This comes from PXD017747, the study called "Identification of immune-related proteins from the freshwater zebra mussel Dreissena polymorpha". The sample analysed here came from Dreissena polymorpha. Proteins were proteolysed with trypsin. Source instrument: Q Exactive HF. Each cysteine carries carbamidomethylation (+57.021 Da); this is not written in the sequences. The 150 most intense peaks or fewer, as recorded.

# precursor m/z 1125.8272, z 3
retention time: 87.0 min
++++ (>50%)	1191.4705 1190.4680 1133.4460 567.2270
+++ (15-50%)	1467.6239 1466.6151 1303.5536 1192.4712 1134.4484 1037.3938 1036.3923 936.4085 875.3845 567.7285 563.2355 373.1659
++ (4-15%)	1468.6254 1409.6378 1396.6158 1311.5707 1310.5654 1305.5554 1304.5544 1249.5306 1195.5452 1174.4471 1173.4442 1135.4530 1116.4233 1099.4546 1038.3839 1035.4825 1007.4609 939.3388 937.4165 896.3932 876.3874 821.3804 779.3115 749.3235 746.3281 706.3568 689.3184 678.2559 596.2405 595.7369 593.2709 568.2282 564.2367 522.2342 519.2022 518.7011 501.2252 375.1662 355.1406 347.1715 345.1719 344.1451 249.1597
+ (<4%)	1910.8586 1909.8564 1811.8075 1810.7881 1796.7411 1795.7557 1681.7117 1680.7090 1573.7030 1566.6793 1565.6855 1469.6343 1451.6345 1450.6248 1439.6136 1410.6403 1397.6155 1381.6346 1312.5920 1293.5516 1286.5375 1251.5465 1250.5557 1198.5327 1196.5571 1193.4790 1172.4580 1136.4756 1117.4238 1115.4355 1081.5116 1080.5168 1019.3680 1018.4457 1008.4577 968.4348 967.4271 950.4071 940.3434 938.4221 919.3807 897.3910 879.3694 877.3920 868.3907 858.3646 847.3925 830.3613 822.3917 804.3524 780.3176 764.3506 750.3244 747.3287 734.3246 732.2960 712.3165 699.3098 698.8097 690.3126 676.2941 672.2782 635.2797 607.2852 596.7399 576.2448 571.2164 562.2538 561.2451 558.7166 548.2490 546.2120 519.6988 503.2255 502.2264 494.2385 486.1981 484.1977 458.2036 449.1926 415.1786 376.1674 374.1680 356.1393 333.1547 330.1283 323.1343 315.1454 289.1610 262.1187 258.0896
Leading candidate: WWQPGGYPYNFALDDVYIGPPCTDNCNR (99%)
Mods: only the fixed ones
Theoretical neutral mass: 3374.4550 Da
Share of listed intensity explained: 77%
Bonds covered: 18 of 27
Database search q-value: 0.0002
Measured neutral mass: 3374.460 Da
Order not shown by the fragments: P4-G6, P8-F11, A12-D14, N27-R28
Ions assigned:
258.0896 → internal PC
262.1187 → internal NF
289.1610 → y2
315.1454 → internal WQ
330.1283 → internal DDV
333.1547 → internal NFA
344.1451 → internal LDD
345.1719 → a2
355.1406 → internal PPC
373.1659 → b2
374.1680 → b2 iso1
375.1662 → internal PYN
376.1674 → internal PYN iso1
449.1926 → y3
484.1977 → b3-NH3
501.2252 → b3
502.2264 → b3 iso1
503.2255 → b3 iso2
518.7011 → y8(2+)
519.2022 → y8(2+) iso1
519.6988 → y8(2+) iso2
522.2342 → internal PYNF
546.2120 → y4-NH3
558.7166 → y9-NH3(2+)
563.2355 → y4
564.2367 → y4 iso1
567.2270 → y9(2+)
567.7285 → y9(2+) iso1
568.2282 → y9(2+) iso2
571.2164 → internal PPCTD
593.2709 → internal PYNFA
595.7369 → y10(2+)
596.2405 → y10(2+) iso1
596.7399 → y10(2+) iso2
635.2797 → internal PGGYPY
678.2559 → y5
706.3568 → internal PYNFAL
712.3165 → b6
779.3115 → y6
780.3176 → y6 iso1
847.3925 → a7
858.3646 → b7-NH3
875.3845 → b7
876.3874 → b7 iso1
877.3920 → b7 iso2
939.3388 → y7
940.3434 → y7 iso1
1019.3680 → y8-NH3
1036.3923 → y8
1037.3938 → y8 iso1
1115.4355 → y9-H2O
1116.4233 → y9-NH3
1117.4238 → y9-NH3 iso1
1133.4460 → y9
1134.4484 → y9 iso1
1135.4530 → y9 iso2
1172.4580 → y10-H2O
1173.4442 → y10-NH3
1174.4471 → y10-NH3 iso1
1190.4680 → y10
1191.4705 → y10 iso1
1192.4712 → y10 iso2
1193.4790 → y10 iso3
1303.5536 → y11
1304.5544 → y11 iso1
1305.5554 → y11 iso2
1396.6158 → b11
1397.6155 → b11 iso1
1450.6248 → b12-NH3
1451.6345 → b12-NH3 iso1
1466.6151 → y12
1467.6239 → y12 iso1
1468.6254 → y12 iso2
1469.6343 → y12 iso3
1565.6855 → y13
1566.6793 → y13 iso1
1680.7090 → y14
1681.7117 → y14 iso1
1810.7881 → b15
1909.8564 → b16
1910.8586 → b16 iso1